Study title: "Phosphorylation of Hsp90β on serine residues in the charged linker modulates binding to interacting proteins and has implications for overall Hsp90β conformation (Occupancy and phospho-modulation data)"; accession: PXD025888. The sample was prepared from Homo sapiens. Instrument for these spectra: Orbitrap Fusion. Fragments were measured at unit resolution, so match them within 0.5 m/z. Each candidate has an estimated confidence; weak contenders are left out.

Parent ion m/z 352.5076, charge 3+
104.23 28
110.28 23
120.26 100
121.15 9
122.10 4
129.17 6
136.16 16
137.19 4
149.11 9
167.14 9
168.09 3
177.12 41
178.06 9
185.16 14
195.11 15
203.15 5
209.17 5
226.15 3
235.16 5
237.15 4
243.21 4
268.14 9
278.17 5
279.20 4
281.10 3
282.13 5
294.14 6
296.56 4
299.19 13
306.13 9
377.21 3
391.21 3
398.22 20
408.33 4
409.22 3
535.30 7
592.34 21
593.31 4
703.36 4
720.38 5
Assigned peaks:
- y1 +R(+10), 185.16
- y2 +N, 299.19
- y3 +V, 398.22
- y4 +H, 535.30
- y4^2, 268.14
- y5 +G, 592.34
- y6 +Q, 720.38
- y1-H2O, 167.14
- y2-NH3, 282.13
- y6-NH3, 703.36
- a2, 177.12
- Imm-M, 104.23
- Imm-H, 110.28
- Imm-F, 120.26
- y5+i, 593.31
Match: GFMQGHVNR(+10), very strong, 99%
Formula: C38[13C]6H68N12[15N]4O12S
Theoretical neutral mass: 1054.5006 Da
Bond coverage: 6 of 8
Protein match: ATP-dependent DNA/RNA helicase DHX36 (DHX36, Q9H2U1)
Residues: 421-429
Observed mass: 1054.501 Da